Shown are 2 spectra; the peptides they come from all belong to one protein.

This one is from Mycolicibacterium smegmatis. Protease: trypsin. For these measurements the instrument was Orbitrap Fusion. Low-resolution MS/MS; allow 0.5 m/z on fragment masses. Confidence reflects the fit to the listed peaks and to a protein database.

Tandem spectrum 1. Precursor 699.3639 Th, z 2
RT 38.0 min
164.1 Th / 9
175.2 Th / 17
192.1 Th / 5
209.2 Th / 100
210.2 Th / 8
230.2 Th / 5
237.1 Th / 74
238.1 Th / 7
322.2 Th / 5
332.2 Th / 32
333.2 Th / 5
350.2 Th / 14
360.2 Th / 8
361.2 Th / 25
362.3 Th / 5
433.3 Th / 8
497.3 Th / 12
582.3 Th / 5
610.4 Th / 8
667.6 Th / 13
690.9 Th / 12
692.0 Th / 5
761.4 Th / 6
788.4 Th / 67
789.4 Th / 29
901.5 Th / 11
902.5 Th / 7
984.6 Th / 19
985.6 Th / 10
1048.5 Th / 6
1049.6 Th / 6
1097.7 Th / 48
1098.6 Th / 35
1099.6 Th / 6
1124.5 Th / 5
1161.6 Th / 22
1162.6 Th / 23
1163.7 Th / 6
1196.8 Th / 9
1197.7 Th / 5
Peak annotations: 175.2: y1 +R | 361.2: y3 +SV | 788.4: y8 | 901.5: y9 +L | 1048.5: y10 +M[+15.9949] | 1161.6: y11 +I | 237.1: b2 +HV | 350.2: b3 +I | 497.3: b4 +M[+15.9949] | 610.4: b5 +L | 1124.5: b11 | 332.2: b3-H2O | 209.2: a2 | 322.2: a3 | 582.3: a5 | 362.3: y3 13C | 789.4: y8 13C | 902.5: y9 13C
Call: HVIM[+15.9949]LPSGADSVR, probability 99%

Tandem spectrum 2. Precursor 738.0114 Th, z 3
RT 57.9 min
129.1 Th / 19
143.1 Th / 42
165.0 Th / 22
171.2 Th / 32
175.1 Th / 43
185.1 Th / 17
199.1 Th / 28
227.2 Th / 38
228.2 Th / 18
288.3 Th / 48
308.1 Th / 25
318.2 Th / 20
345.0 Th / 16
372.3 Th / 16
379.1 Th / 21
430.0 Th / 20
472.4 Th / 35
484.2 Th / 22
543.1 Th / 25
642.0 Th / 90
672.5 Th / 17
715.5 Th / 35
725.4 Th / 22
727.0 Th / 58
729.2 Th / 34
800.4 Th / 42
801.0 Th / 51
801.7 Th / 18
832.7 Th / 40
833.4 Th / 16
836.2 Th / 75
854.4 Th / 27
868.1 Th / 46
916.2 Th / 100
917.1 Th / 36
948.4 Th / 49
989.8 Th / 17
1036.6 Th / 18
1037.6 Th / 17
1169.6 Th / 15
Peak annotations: 175.1: y1 +R | 288.3: y2 +I | 472.4: y4 +AL | 372.3: y6^2+ +RD | 430.0: y7^2+ +D | 543.1: y9^2+ +PE | 642.0: y11^2+ +PT | 715.5: y12^2+ +M[+15.9949] | 832.7: y14^2+ +FS | 868.1: y15^2+ +A | 948.4: y16^2+ +C[+57.0215] | 171.2: b2 +GL | 318.2: b3 +M[+15.9949] | 725.4: y6-H2O | 143.1: a2
Call: GLM[+15.9949]C[+57.0215]AFSM[+15.9949]PTPEDRDALIR, probability 99%

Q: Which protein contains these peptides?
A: L-lysine-epsilon aminotransferase (lat, I7FH82).

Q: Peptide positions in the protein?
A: GLMCAFSMPTPEDRDALIR (392-410), HVIMLPSGADSVR (416-428).

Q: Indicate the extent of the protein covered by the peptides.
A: 7% of the sequence (32 out of 454 residues).